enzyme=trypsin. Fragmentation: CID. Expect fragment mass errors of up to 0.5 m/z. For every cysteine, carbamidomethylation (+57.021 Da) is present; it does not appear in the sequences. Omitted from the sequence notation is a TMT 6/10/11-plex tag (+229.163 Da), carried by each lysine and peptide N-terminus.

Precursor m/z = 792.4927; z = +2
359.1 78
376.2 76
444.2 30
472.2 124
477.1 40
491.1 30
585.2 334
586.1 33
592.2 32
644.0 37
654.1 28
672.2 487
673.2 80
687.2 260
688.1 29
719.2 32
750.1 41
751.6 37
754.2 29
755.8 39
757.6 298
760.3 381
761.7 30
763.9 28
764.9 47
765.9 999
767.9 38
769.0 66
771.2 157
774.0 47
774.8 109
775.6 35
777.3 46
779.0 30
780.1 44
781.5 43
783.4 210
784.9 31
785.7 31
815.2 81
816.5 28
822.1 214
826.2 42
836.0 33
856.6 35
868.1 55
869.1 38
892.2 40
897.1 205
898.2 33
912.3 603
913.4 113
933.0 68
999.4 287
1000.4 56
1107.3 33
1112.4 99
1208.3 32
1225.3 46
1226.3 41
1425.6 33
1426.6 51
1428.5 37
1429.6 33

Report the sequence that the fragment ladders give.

The precursor m/z of 792.4927 at charge 2+ translates to a neutral mass of 1582.971 Da.

y series, read from the C-terminus, starting from water plus a proton (19.018):
y1 376.2: +357.2 = K(+229.16)
y2 477.1: +100.9 = T
y4 687.2: +210.1 = perhaps L/I + P (order unknown)
y ion 815.2: +128.0 = perhaps Q, or A + G (order unknown)
y ion 912.3: +97.1 = P
y ion 999.4: +87.1 = S
y ion 1112.4: +113.0 = L/I
Last y -> MH+ (whole peptide): 471.6 = perhaps E + L/I, or N + Q, after taking off the terminal +229.16 (order unknown)

From a start of one proton (1.007), the b ions read from the N-terminal end:
b2 472.2: +471.2 = perhaps E + L/I, or N + Q, after taking off the terminal +229.16 (order unknown)
b3 585.2: +113.0 = L/I
b4 672.2: +87.0 = S
b6 826.2: +154.0 = perhaps G + P (order unknown)
b7 897.1: +70.9 = A
b9 1107.3: +210.2 = perhaps L/I + P (order unknown)
Difference between MH+ less water and the last b ion: 458.7 = perhaps K(+229.16) + T (order unknown)

The complement of y 815.2 lies 56.4 from b 826.2: G

Combined: [gap 471.2]LSPGA[gap 210.2]TK. These steps give only the mass of each gap. Mass does not tell L from I, so L stands for either.

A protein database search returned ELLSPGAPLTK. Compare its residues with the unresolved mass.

(tmt)-EL weighs 471.290, for the gap of 471.2.
PL weighs 210.137, for the gap of 210.2.
Whole peptide: calculated 1582.970 Da, measured 1582.971.

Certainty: 99%
Fragment annotation: 376.2 -> y1; 477.1 -> y2; 687.2 -> y4; 815.2 -> y6; 912.3 -> y7; 999.4 -> y8; 1112.4 -> y9; 472.2 -> b2; 585.2 -> b3; 672.2 -> b4; 826.2 -> b6; 897.1 -> b7; 1107.3 -> b9; 654.1 -> b4-H2O; 444.2 -> a2; 783.4 -> precursor-H2O++; 586.1 -> b3 13C; 673.2 -> b4 13C; 688.1 -> y4 13C; 898.2 -> b7 13C; 913.4 -> y7 13C; 1000.4 -> y8 13C